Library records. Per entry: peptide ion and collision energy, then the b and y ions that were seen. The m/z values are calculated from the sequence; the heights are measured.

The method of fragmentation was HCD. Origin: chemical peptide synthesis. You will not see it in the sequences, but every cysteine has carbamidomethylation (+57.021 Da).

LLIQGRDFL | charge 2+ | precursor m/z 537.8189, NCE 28
picco 132.102: 5 = y1;
picco 227.175: 59 = b2;
picco 279.170: 1 = y2;
picco 340.259: 6 = b3;
picco 368.193: 3 = y6^2;
picco 398.737: 2 = b7^2;
picco 424.735: 25 = y7^2;
picco 468.318: 1 = b4;
picco 472.272: 2 = b8^2;
picco 481.277: 2 = y8^2;
picco 550.298: 1 = y4;
picco 607.320: 41 = y5;
picco 735.378: 69 = y6;
picco 796.468: 4 = b7;
picco 848.462: 100 = y7;
picco 943.536: 7 = b8;
picco 961.547: 15 = y8

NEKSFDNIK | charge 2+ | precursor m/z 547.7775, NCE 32
picco 147.113: 28 = y1;
picco 244.093: 18 = b2;
picco 260.197: 8 = y2;
picco 374.240: 15 = y3;
picco 426.235: 36 = y7^2;
picco 459.220: 8 = b4;
picco 489.267: 9 = y4;
picco 490.756: 14 = y8^2;
picco 636.335: 23 = y5;
picco 721.315: 14 = b6;
picco 723.367: 100 = y6;
picco 835.358: 15 = b7;
picco 851.462: 56 = y7;
picco 980.505: 5 = y8

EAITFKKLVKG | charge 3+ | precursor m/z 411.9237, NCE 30
picco 201.087: 3 = b2;
picco 204.134: 23 = y2;
picco 208.647: 1 = y4^2;
picco 272.694: 2 = y5^2;
picco 303.203: 8 = y3;
picco 336.742: 9 = y6^2;
picco 410.276: 31 = y7^2;
picco 416.287: 8 = y4;
picco 460.800: 100 = y8^2;
picco 517.342: 20 = y9^2;
picco 544.382: 13 = y5;
picco 552.861: 4 = y10^2;
picco 672.477: 14 = y6;
picco 819.545: 4 = y7;
picco 920.593: 2 = y8

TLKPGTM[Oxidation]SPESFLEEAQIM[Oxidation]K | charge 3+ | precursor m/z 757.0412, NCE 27
picco 147.113: 13 = y1;
picco 215.139: 18 = b2;
picco 294.148: 29 = y2;
picco 343.234: 12 = b3;
picco 373.199: 3 = b7^2;
picco 407.232: 22 = y3;
picco 416.715: 3 = b8^2;
picco 432.710: 1 = y7^2;
picco 465.242: 1 = b9^2;
picco 489.252: 12 = y8^2;
picco 529.763: 6 = b10^2;
picco 535.291: 21 = y4;
picco 562.786: 4 = y9^2;
picco 573.279: 7 = b11^2;
picco 606.328: 37 = y5;
picco 646.813: 9 = b12^2;
picco 703.355: 8 = b13^2;
picco 719.350: 18 = y12^2;
picco 735.371: 51 = y6;
picco 745.391: 7 = b7;
picco 762.866: 3 = y13^2;
picco 767.877: 4 = b14^2;
picco 832.423: 22 = b8;
picco 864.413: 100 = y7;
picco 867.916: 3 = b16^2;
picco 931.946: 12 = b17^2;
picco 963.945: 28 = y17^2;
picco 977.497: 47 = y8;
picco 988.488: 2 = b18^2;
picco 1027.992: 15 = y18^2;
picco 1058.519: 11 = b10;
picco 1124.566: 15 = y9;
picco 1145.551: 10 = b11;
picco 1211.598: 14 = y10;
picco 1292.619: 16 = b12;
picco 1340.640: 3 = y11;
picco 1405.703: 5 = b13;
picco 1437.693: 5 = y12;
picco 1534.746: 2 = b14

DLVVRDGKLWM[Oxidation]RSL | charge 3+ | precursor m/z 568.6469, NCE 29
picco 132.102: 5 = y1;
picco 219.134: 1 = y2;
picco 229.118: 59 = b2;
picco 328.187: 16 = b3;
picco 354.679: 10 = y5^2;
picco 375.235: 5 = y3;
picco 411.221: 14 = y6^2;
picco 442.253: 3 = b8^2;
picco 498.795: 30 = b9^2;
picco 503.779: 39 = y8^2;
picco 522.270: 26 = y4;
picco 583.356: 3 = b5;
picco 591.835: 5 = b10^2;
picco 639.343: 7 = y10^2;
picco 688.877: 61 = y11^2;
picco 698.383: 42 = b6;
picco 708.350: 55 = y5;
picco 738.411: 100 = y12^2;
picco 755.405: 6 = b7;
picco 821.434: 19 = y6;
picco 883.500: 34 = b8;
picco 996.584: 5 = b9

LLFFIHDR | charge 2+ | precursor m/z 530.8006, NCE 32
picco 175.119: 16 = y1;
picco 227.175: 38 = b2;
picco 270.648: 5 = y4^2;
picco 290.146: 6 = y2;
picco 344.182: 11 = y5^2;
picco 374.244: 8 = b3;
picco 417.716: 33 = y6^2;
picco 427.205: 30 = y3;
picco 474.259: 11 = y7^2;
picco 521.312: 2 = b4;
picco 540.289: 43 = y4;
picco 687.357: 58 = y5;
picco 834.426: 100 = y6;
picco 947.510: 11 = y7